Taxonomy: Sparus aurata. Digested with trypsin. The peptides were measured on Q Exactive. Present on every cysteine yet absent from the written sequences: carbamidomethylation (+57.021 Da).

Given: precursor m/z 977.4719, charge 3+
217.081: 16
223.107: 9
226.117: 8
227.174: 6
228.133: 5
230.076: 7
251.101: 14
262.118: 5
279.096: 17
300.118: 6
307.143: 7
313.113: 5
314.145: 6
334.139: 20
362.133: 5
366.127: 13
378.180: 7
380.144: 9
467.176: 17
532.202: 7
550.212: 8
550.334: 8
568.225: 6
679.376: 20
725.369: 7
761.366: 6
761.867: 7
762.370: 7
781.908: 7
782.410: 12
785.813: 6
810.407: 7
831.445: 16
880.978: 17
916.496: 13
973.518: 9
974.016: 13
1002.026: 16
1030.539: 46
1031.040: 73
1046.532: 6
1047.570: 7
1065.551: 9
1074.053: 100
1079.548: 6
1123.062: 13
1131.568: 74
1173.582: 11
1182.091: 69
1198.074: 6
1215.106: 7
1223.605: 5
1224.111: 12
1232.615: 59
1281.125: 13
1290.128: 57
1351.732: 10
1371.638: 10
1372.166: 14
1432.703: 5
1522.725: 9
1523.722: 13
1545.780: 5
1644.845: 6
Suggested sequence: TSYDTTDSGGNAVVLQLEERDEVYLR (prob. 99%)
Modifications: none; Molecular formula: C124H196N34O48; Calculated mass: 2929.3941 Da; Error: -0.1 ppm; Explained intensity: 82%; Bonds covered: 16 of 25; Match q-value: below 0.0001; Protein match: Complement C1q-like protein 4 (LOC115589657, A0A671VUV6); Position in protein: 120-145; Protein's organism: Sparus aurata; Precursor neutral mass: 2929.394 Da; Residues the ladder does not order: T1-Y3, Q16-E18, E19-D21, V23-R26
Ions assigned:
- y19(2+), 1074.053
- y20(2+), 1131.568
- y18(2+) iso1, 1031.040
- y21(2+), 1182.091
- y22(2+), 1232.615
- y23(2+), 1290.128
- y18(2+), 1030.539
- b3-18, 334.139
- y5, 679.376
- int. YD, 279.096
- y14(2+), 880.978
- b4, 467.176
- y17(2+), 1002.026
- y13(2+), 831.445
- int. DT, 217.081
- int. SY, 251.101
- int. SYD, 366.127
- y15(2+), 916.496
- y20-17(2+), 1123.062
- y16(2+) iso1, 974.016
- y23-18(2+), 1281.125
- y12(2+) iso1, 782.410
- y22-17(2+), 1224.111
- y21-17(2+), 1173.582
- y19-17(2+), 1065.551
- y16(2+), 973.518
- int. YDT, 380.144
- int. SY-28, 223.107
- b5-18, 550.212
- y4, 550.334
- y11(2+), 725.369
- y12(2+), 781.908
- y8, 1079.548
- b5, 568.225
- y13-17, 1644.845
- y11-17, 1432.703
- y12-17, 1545.780
- int. YDT-18, 362.133
- y22-18(2+), 1223.605